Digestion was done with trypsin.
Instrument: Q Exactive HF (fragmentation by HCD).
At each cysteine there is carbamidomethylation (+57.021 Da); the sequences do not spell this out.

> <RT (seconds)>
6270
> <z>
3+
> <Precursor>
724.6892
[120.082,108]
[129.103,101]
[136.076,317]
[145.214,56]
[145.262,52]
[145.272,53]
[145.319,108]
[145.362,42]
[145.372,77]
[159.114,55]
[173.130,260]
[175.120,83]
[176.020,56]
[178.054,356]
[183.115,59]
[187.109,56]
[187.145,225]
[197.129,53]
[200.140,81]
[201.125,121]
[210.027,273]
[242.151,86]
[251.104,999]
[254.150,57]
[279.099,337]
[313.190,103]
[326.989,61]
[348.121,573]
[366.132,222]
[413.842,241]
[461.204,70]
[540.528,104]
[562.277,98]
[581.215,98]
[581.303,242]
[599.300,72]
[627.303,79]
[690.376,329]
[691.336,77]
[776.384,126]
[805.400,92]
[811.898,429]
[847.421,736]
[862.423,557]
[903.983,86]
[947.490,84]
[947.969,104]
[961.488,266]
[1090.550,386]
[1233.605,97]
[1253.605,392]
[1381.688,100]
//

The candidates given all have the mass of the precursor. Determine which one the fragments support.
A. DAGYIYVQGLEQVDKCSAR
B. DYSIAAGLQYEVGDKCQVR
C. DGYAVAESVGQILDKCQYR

Which one? B, DYSIAAGLQYEVGDKCQVR. Matched b and y ions per candidate: 1 for A, 16 for B and 1 for C.

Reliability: very strong
Fragment ions:
Y immonium: 136.076
int SI-CO: 173.130
y1+: 175.120
int SI-H2O: 183.115
int SI: 201.125
int LQ: 242.151
a2+: 251.104
b2+: 279.099
int IAAG: 313.190
b3-H2O+: 348.121
b3+: 366.132
b4-H2O+: 461.204
y4+: 562.277
y10++: 627.303
y5+: 690.376
y11++: 691.336
y13++: 776.384
y6+: 805.400
y14++: 811.898
y15++: 847.421
y7+: 862.423
y17++: 947.490
y8+: 961.488
y9+: 1090.550
y10+: 1253.605